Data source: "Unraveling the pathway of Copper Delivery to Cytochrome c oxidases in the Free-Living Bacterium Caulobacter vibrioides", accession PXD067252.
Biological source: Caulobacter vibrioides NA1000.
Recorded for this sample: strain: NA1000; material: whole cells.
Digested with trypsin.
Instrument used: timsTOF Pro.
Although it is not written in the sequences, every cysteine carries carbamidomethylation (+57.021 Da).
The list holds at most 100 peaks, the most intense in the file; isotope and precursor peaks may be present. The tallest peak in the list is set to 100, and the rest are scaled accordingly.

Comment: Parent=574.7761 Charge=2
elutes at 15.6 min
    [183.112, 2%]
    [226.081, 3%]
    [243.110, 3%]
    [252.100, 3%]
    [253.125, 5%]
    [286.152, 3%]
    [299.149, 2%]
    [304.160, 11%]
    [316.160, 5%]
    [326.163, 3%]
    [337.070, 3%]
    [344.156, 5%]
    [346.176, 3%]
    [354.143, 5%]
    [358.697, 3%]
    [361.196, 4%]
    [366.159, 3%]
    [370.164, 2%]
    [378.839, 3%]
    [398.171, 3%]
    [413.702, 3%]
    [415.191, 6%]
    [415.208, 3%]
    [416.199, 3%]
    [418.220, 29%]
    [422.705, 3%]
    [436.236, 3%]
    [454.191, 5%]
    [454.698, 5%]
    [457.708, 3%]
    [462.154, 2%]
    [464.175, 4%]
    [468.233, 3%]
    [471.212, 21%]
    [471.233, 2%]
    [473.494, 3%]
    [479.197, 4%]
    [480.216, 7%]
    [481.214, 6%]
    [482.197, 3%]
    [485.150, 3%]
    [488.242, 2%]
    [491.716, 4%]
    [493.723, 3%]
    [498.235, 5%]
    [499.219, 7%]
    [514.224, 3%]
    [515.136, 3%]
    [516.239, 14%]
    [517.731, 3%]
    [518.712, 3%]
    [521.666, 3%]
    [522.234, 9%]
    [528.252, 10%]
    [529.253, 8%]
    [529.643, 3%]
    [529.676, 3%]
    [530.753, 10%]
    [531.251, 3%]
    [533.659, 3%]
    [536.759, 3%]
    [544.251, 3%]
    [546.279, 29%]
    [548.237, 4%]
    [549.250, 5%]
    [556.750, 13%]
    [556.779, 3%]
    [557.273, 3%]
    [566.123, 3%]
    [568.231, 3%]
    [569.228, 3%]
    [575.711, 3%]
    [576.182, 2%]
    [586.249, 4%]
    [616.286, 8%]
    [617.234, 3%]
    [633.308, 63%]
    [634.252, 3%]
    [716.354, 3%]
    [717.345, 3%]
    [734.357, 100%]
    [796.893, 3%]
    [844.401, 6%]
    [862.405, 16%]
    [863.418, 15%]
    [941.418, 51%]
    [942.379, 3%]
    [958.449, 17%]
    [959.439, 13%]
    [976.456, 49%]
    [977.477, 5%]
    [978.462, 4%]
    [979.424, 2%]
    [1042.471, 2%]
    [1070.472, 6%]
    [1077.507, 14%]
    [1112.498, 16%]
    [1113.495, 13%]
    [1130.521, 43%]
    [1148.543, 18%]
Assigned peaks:
m/z 243.110: internal NQ
m/z 344.156: internal TNQ
m/z 361.196: y2
m/z 398.171: b4-17
m/z 415.191: b4
m/z 418.220: y3
m/z 422.705: y7-18^2
m/z 480.216: y8-17^2
m/z 488.242: a5
m/z 498.235: b5-18
m/z 499.219: b5-17
m/z 516.239: b5
m/z 546.279: y4
m/z 586.249: b6-17
m/z 616.286: y5-17
m/z 633.308: y5
m/z 716.354: y6-18
m/z 734.357: y6
m/z 844.401: y7-18
m/z 862.405: y7
m/z 958.449: y8-18
m/z 959.439: y8-17
m/z 976.456: y8
m/z 1077.507: y9
m/z 1148.543: p
Peptide: ATNQTSQGWR (99%)
Bonds covered: 8 of 9
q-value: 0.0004
From protein: TonB dependent receptor (CCNA_03615, A0A0H3CDK2)
Position in protein: 214-223
Order not shown by the fragments: W9-R10